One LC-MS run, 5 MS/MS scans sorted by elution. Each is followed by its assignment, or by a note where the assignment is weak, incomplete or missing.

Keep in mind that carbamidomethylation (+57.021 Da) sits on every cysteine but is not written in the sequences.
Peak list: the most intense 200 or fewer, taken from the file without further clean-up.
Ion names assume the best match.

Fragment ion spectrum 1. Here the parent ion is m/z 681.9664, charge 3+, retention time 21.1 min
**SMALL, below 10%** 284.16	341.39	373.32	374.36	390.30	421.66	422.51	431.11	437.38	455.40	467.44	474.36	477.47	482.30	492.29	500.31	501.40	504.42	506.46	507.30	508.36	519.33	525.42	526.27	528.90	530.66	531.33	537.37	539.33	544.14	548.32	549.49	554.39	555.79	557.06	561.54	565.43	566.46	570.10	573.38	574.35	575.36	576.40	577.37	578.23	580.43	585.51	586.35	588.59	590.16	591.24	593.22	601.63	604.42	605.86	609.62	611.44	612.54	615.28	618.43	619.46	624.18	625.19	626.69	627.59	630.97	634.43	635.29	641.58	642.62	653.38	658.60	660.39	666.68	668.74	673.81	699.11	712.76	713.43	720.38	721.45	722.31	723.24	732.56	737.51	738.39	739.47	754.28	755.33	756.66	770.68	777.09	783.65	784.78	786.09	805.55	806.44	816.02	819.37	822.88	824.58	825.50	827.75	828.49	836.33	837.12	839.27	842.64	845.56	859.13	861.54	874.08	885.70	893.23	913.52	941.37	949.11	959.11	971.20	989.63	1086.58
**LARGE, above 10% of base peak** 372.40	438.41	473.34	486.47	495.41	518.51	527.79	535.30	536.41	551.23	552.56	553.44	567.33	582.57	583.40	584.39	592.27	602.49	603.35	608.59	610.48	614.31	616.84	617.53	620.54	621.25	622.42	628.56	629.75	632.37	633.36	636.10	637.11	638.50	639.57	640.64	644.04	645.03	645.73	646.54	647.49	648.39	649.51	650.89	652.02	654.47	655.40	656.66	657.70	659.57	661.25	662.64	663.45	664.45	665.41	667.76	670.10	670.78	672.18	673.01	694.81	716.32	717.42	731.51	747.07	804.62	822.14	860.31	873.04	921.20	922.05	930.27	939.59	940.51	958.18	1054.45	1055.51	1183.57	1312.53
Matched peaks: y3 at 372.40 | y4 at 473.34 | b10^2+ at 527.79 | b5 at 551.23 | b11^2+ at 592.27 | y5 at 602.49 | y10^2+ at 610.48 | y16^3+ at 620.54 | b12^2+ at 656.66 | b6-NH3 at 663.45 | y6 at 731.51 | y6 13C at 732.56 | b7 at 737.51 | y13^2+ at 747.07 | b14^2+ at 786.09 | y14^2+ at 804.62 | b8 at 824.58 | b15^2+ at 836.33 | y15^2+ at 873.04 | y16^2+ at 930.27 | b9 at 939.59 | y8 at 989.63 | b10 at 1054.45 | b10 13C at 1055.51 | b11 at 1183.57 | b12 at 1312.53
Candidates, best first:
1) LANHDEGSDDEEEETPKK picked at isotope +1 (99%)

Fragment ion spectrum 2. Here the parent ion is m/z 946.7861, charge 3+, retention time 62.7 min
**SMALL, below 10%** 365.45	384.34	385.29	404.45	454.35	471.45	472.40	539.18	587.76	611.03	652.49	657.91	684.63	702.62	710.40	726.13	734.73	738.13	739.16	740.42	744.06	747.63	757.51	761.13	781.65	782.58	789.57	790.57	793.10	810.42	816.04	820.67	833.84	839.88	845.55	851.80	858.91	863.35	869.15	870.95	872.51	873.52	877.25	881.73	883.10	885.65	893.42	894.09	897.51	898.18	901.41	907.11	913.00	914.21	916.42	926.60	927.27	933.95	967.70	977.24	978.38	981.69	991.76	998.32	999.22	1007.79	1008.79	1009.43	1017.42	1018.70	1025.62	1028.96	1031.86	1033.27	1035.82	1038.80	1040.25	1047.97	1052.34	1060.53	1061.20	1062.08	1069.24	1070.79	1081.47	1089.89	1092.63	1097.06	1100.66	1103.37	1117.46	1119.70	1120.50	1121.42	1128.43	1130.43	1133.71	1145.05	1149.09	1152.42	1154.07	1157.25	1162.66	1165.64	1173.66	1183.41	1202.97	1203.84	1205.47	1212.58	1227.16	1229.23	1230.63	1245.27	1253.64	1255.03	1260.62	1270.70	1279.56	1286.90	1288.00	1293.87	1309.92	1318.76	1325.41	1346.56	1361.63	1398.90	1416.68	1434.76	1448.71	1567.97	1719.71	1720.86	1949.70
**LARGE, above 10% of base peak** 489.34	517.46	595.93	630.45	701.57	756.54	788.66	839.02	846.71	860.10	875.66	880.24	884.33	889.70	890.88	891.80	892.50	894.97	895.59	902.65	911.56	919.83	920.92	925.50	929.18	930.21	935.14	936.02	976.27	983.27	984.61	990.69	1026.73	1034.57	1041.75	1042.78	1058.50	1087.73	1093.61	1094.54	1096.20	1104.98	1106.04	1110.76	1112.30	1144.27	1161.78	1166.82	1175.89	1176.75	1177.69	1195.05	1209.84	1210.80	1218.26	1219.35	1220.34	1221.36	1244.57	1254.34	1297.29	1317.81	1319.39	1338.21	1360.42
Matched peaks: y4 at 404.45 | b5 at 489.34 | y5 at 517.46 | y12^2+ at 611.03 | y6 at 630.45 | y7 at 701.57 | y7 13C at 702.62 | y15^2+ at 747.63 | b8 at 756.54 | b8 13C at 757.51 | y8 at 788.66 | y8 13C at 789.57 | y17^2+ at 833.84 | y9 at 889.70 | y18^2+ at 890.88 | y10 at 990.69 | y10 13C at 991.76 | b11 at 1058.50 | b23-H2O^2+ at 1096.20 | b23^2+ at 1104.98 | y11 at 1119.70 | b24^2+ at 1161.78 | b12 at 1173.66 | y24^2+ at 1175.89 | b13-H2O at 1212.58 | b25^2+ at 1218.26 | y25^2+ at 1219.35 | b13 at 1230.63 | b27^2+ at 1297.29 | y27^2+ at 1319.39 | b18 at 1719.71 | b18 13C at 1720.86
Candidates, best first:
1) NSSLSPGLNTSN[Deamidated]GDGSETETTSAILASVK (75%)

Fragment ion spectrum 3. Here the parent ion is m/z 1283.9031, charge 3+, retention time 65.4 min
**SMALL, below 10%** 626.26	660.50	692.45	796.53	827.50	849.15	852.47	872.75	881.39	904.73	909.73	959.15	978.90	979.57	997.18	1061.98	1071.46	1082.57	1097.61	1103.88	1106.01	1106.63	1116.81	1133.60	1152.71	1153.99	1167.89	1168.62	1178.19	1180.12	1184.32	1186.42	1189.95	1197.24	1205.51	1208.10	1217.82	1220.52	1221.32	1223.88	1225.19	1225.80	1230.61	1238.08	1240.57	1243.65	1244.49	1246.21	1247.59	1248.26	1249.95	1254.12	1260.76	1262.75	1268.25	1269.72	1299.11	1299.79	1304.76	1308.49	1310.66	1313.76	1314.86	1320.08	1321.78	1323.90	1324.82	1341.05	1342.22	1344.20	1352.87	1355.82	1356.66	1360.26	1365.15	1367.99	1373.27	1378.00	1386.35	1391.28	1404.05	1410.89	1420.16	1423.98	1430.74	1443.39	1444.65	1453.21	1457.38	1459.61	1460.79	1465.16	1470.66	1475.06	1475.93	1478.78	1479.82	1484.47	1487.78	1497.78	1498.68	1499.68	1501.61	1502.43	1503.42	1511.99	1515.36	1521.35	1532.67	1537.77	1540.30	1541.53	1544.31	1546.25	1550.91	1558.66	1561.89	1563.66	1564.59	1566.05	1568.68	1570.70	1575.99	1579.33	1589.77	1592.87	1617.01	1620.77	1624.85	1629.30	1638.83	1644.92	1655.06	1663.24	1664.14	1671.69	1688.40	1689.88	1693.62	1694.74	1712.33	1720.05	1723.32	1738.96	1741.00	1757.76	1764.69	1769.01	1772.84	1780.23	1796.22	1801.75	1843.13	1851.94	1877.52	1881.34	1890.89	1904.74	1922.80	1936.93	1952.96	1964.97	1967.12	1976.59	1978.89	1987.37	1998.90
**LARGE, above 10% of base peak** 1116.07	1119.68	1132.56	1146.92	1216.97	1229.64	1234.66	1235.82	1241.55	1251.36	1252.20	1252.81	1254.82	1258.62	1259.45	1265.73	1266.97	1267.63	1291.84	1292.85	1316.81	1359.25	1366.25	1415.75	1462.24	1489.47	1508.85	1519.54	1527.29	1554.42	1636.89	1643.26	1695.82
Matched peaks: y8 at 796.53 | y9 at 909.73 | y11 at 1119.68 | b11 at 1132.56 | b11 13C at 1133.60 | b22^2+ at 1186.42 | b12 at 1229.64 | b23-H2O^2+ at 1234.66 | y23^2+ at 1266.97 | y24^2+ at 1310.66 | b13 at 1316.81 | b25-H2O^2+ at 1356.66 | y25^2+ at 1359.25 | y26^2+ at 1415.75 | y27^2+ at 1489.47 | b28^2+ at 1527.29 | b29^2+ at 1570.70 | y15 at 1592.87 | b35-H2O^2+ at 1843.13 | b19 at 1998.90
Candidates, best first:
1) LPQSGSQSSM[Oxidation]IPSPPEDDEEEDNDEPLLSGFGDVSK picked at isotope +1 (90%)

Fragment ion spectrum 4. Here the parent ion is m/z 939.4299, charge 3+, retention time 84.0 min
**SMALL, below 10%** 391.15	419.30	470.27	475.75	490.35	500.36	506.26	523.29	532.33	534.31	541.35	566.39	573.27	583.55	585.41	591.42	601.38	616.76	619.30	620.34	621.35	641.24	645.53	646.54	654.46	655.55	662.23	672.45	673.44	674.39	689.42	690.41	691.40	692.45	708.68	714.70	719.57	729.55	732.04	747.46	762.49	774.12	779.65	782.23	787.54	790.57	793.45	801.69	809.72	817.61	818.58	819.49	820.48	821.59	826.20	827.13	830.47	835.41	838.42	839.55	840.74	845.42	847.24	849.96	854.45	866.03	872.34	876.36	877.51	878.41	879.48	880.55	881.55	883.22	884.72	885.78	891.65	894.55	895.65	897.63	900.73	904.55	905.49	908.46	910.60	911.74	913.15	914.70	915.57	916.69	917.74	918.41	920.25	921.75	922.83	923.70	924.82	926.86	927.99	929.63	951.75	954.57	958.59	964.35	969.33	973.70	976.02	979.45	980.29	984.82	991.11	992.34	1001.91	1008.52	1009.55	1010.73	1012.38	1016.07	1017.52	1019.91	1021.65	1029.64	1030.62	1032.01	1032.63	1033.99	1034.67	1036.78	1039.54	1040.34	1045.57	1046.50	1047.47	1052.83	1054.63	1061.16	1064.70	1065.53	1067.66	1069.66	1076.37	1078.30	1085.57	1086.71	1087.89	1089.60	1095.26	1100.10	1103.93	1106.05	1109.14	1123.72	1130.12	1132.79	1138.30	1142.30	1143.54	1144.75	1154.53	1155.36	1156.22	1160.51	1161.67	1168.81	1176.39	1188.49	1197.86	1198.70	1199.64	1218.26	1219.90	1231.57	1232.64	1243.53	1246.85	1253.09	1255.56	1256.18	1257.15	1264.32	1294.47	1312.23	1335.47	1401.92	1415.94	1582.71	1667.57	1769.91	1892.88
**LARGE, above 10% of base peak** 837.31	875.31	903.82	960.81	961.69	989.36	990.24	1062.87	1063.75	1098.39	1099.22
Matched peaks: b6-H2O at 601.38 | b6 at 619.30 | b6 13C at 620.34 | y5 at 645.53 | y5 13C at 646.54 | b7-H2O at 672.45 | b7-H2O 13C at 673.44 | b7 at 690.41 | b7 13C at 691.40 | y13^2+ at 782.23 | y7 at 817.61 | y7 13C at 818.58 | b8-H2O at 819.49 | b8 at 837.31 | b8 13C at 838.42 | y15^2+ or y25-H2O^3+ at 875.31 | y16^2+ at 903.82 | y18^2+ at 960.81 | y19^2+ at 989.36 | y9 at 1045.57 | y9 13C at 1046.50 | b12-H2O at 1047.47 | y20^2+ at 1062.87 | y21^2+ at 1098.39 | y22^2+ at 1154.53 | y24^2+ at 1255.56
Candidates, best first:
1) GDMDSLAFGGGGGEFALWLDGDLYHGR picked at isotope +3 (99%)

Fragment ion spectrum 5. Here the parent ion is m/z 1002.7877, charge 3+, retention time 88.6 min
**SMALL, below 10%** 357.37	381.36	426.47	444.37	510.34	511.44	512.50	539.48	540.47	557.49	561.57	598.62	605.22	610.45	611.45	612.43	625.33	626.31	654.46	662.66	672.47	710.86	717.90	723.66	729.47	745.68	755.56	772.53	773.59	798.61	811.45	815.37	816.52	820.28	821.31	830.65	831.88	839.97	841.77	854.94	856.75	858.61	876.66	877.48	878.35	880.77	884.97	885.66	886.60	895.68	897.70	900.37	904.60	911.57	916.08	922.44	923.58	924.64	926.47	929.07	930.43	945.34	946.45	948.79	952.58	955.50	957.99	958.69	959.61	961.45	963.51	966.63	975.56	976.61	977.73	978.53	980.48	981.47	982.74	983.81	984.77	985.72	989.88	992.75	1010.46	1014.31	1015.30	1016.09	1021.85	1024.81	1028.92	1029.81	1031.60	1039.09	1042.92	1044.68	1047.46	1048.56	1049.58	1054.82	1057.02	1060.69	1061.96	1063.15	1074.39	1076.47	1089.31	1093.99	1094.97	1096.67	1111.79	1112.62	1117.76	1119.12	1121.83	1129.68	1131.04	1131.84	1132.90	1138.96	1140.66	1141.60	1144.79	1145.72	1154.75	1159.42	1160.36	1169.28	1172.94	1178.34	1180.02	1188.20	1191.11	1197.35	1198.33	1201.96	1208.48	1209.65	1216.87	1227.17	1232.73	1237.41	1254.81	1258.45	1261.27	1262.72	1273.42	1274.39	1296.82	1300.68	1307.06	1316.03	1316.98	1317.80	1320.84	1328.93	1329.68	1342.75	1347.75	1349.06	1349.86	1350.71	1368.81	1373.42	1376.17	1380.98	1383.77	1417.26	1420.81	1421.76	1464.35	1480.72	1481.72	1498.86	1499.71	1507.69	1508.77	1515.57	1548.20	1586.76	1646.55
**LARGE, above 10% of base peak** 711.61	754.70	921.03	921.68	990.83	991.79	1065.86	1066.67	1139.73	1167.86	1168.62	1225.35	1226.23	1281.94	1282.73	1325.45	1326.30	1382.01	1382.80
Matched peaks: y4 at 510.34 | y5 at 625.33 | b6 at 672.47 | y12^2+ at 754.70 | y13^2+ at 820.28 | y8 at 1048.56 | y8 13C at 1049.58 | y17^2+ at 1065.86 | y18^2+ at 1139.73 | y19^2+ at 1167.86 | y9 at 1208.48 | y9 13C at 1209.65 | y20^2+ at 1225.35 | y21^2+ at 1281.94 | y22^2+ at 1325.45 | y23^2+ at 1382.01
Candidates, best first:
1) GWLSIDGFTN[Deamidated]YLMSPDCYIFDPEHK (80%)
2) GWLSIDGFTNYLMSPDCYIFDPEHK picked at isotope +1 (5%)

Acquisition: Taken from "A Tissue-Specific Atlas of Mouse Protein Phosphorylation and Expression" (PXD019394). Sample from Mus musculus. Digestion enzyme: trypsin. The fragmentation method was CID, and the measurements were made on LTQ Orbitrap. Fragments were measured at unit resolution, so match them within 0.5 m/z.